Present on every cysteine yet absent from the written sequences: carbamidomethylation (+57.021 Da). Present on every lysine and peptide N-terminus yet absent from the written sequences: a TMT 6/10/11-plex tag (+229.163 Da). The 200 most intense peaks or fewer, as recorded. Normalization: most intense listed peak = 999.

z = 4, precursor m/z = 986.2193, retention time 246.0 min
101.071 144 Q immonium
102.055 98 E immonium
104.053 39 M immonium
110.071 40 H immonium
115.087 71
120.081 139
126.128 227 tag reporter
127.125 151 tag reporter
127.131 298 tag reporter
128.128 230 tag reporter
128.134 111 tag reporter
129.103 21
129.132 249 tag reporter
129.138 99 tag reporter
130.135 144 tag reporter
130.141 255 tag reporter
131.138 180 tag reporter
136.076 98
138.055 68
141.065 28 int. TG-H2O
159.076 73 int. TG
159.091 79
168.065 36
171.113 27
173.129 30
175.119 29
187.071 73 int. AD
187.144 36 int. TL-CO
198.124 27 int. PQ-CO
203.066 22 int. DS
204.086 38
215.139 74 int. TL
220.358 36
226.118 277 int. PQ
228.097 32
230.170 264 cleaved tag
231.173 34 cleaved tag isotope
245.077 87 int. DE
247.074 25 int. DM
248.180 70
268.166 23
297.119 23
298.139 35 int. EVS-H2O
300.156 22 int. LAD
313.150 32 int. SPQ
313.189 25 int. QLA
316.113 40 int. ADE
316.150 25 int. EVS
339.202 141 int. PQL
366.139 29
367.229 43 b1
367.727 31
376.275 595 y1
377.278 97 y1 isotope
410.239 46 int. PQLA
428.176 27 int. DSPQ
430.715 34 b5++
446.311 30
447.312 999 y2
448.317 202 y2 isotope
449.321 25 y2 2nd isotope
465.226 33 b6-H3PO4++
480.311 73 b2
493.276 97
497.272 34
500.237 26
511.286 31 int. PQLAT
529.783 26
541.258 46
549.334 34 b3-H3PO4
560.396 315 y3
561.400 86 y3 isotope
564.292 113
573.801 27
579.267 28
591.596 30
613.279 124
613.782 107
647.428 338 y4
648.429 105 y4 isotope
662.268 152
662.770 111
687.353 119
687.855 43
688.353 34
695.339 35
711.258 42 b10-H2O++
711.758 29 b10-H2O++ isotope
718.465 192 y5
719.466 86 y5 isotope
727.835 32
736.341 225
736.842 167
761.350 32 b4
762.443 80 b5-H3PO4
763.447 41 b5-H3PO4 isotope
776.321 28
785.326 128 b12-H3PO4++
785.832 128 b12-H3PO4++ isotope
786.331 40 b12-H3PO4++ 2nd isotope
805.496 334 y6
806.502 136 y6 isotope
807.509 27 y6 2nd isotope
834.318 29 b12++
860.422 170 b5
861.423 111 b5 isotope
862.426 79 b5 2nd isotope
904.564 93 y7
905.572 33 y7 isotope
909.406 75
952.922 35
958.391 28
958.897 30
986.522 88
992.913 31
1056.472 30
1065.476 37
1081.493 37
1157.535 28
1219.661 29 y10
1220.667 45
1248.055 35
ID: HLS(ph)NVS(ph)STGS(ph)IDMVDSPQLATLADEVSASLAK
P(correct): 0.30
Also possible: HLS(ph)NVS(ph)S(ph)TGSIDMVDSPQLATLADEVSASLAK, probability 0.30; HLS(ph)NVS(ph)ST(ph)GSIDMVDSPQLATLADEVSASLAK, probability 0.15; HLS(ph)NVSS(ph)TGS(ph)IDMVDSPQLATLADEVSASLAK, probability 0.10
The site of the modification is ambiguous.

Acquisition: This sample is of Mus musculus origin. Recorded for this sample: method: TMT labelled, phosphopeptide enrichment, LC-MS/MS. Digest: trypsin. The fragments were produced by HCD.